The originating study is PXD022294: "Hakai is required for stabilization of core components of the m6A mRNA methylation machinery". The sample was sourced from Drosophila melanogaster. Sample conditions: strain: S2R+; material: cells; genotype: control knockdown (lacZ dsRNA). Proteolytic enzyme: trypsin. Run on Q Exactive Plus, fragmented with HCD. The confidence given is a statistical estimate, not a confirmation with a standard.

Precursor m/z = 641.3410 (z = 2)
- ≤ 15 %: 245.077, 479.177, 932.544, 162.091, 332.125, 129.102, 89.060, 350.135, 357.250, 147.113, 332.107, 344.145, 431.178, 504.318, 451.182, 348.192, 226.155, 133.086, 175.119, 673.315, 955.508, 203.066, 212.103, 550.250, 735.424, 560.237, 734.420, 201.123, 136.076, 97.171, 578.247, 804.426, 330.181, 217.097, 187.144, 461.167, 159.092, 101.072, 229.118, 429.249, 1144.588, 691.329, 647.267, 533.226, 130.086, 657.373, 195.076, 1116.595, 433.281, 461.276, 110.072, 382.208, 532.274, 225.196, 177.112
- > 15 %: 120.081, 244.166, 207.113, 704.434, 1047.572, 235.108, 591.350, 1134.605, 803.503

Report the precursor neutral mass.
With 1.00728 as the proton mass, (m/z − 1.00728) × 2 = 1280.667 Da.

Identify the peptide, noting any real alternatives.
{"FSDEVLSFLPK": 0.99}

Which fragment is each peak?
| m/z | ion |
|---|---|
| 120.08 | imm F |
| 129.10 | y1-H2O |
| 130.09 | y1-NH3 |
| 147.11 | y1 |
| 201.12 | internal-LS |
| 203.07 | internal-SD |
| 207.11 | a2 |
| 217.10 | b2-H2O |
| 226.16 | y2-H2O |
| 229.12 | internal-EV |
| 235.11 | b2 |
| 244.17 | y2 |
| 245.08 | internal-DE |
| 330.18 | internal-LSF-H2O |
| 332.11 | internal-SDE |
| 332.13 | b3-H2O |
| 344.15 | internal-DEV |
| 348.19 | internal-LSF |
| 350.14 | b3 |
| 357.25 | y3 |
| 431.18 | internal-SDEV |
| 451.18 | a4 |
| 461.17 | b4-H2O |
| 461.28 | internal-LSFL |
| 479.18 | b4 |
| 504.32 | y4 |
| 550.25 | a5 |
| 560.24 | b5-H2O |
| 578.25 | b5 |
| 591.35 | y5 |
| 673.32 | b6-H2O |
| 691.33 | b6 |
| 704.43 | y6 |
| 803.50 | y7 |
| 932.54 | y8 |
| 1047.57 | y9 |
| 1116.60 | y10-H2O |
| 1134.61 | y10 |

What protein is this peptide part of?
Exosome complex exonuclease RRP44 (Dis3-RA, I1WYH0), residues 474 to 484 (other genes whose proteins hold it: 1).